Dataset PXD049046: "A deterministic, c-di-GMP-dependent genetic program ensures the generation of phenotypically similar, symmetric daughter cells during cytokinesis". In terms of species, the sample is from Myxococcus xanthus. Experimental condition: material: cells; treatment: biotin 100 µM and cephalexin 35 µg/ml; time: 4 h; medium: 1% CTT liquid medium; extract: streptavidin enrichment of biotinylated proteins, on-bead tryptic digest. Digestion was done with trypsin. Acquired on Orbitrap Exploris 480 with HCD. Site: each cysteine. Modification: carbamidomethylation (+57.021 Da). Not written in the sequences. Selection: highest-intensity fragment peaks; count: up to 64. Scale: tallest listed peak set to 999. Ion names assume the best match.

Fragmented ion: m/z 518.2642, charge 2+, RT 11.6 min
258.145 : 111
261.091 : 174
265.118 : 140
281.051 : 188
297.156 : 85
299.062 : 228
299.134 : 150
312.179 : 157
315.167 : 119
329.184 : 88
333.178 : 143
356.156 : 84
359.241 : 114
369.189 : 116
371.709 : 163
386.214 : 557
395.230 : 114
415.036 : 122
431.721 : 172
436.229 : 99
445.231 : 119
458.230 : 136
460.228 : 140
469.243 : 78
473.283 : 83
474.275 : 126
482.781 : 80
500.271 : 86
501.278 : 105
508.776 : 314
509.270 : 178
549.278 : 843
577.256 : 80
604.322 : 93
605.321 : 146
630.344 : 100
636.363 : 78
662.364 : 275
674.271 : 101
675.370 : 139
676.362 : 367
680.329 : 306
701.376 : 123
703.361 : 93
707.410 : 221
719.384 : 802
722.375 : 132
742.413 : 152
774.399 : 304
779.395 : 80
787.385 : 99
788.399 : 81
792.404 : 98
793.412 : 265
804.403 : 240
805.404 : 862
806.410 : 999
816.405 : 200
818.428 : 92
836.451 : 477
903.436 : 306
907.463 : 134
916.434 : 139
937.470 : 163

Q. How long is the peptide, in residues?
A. 10 residues long.

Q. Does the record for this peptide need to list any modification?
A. No modification to report.

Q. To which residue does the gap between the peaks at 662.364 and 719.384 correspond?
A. With a residue mass of 57.021, glycine (G) matches the gap of 57.020.

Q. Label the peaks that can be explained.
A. 386.214 -> y3+, 549.278 -> y4+, 662.364 -> y5+, 719.384 -> y6+, 806.410 -> y7+, 907.463 -> y8+, 369.189 -> y3-NH3+, 788.399 -> y7-H2O+, 445.231 -> y8-H2O++, 299.134 -> b4-H2O+, 356.156 -> b5-H2O+, 469.243 -> b6-H2O+, 258.145 -> int. SGI

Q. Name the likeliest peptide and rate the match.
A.
1) GATSGIYPNR [99%]
Probable second peptide in the scan: TQEAMNAIR (2+), giving 359.241 -> y3+, 473.283 -> y4+, 604.322 -> y5+, 804.403 -> y7+